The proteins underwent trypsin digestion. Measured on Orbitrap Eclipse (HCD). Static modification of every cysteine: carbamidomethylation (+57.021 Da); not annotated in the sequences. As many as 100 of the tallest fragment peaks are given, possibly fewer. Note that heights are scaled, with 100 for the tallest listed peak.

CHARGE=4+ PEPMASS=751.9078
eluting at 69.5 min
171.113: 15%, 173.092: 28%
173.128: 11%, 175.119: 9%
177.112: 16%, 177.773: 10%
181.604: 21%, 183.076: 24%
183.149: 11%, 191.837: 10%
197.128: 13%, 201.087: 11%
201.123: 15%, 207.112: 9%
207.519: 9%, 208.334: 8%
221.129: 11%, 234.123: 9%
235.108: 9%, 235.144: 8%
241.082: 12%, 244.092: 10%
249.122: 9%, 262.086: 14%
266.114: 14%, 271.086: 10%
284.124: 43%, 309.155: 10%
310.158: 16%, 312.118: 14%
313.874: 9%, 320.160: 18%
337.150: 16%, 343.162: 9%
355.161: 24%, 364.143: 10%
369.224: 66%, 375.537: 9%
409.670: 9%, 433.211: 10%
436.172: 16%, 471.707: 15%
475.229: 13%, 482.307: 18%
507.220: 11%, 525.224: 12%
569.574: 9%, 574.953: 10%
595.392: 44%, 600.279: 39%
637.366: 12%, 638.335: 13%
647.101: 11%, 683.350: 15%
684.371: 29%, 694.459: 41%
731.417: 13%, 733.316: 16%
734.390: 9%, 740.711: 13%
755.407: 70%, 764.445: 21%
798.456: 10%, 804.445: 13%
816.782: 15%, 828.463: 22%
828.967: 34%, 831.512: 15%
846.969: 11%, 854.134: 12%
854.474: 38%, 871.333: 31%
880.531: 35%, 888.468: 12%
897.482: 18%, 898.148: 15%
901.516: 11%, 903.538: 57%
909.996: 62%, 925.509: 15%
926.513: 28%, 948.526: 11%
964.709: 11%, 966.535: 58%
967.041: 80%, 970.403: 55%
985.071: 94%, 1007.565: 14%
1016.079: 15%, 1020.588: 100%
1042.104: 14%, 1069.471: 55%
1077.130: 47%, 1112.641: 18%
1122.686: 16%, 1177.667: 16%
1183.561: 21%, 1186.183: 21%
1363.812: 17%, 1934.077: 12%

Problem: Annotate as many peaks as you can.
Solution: 175.119 y1 +R | 369.224 y3 +PP | 482.307 y4 +L | 595.392 y5 +L | 694.459 y6 +V | 880.531 y7 +W | 1363.812 y11 | 831.512 y14²⁺ +AVK | 903.538 y16²⁺ +GS | 985.071 y17²⁺ +Y | 1020.588 y18²⁺ +A | 1077.130 y19²⁺ +L | 1112.641 y20²⁺ +A | 1186.183 y21²⁺ +F | 201.087 b2 +EA | 1177.667 y21-NH3²⁺ | 183.076 b2-H2O | 284.124 b3-H2O | 355.161 b4-H2O | 173.092 a2 | 320.160 int TFA

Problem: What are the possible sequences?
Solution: EATACTFALAYGSAVKQINKWVLLPPR (near certain, 99%)

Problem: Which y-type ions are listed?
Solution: y1, y3, y4, y5, y6, y7, y11, y14, y16, y17, y18, y19, y20 and y21.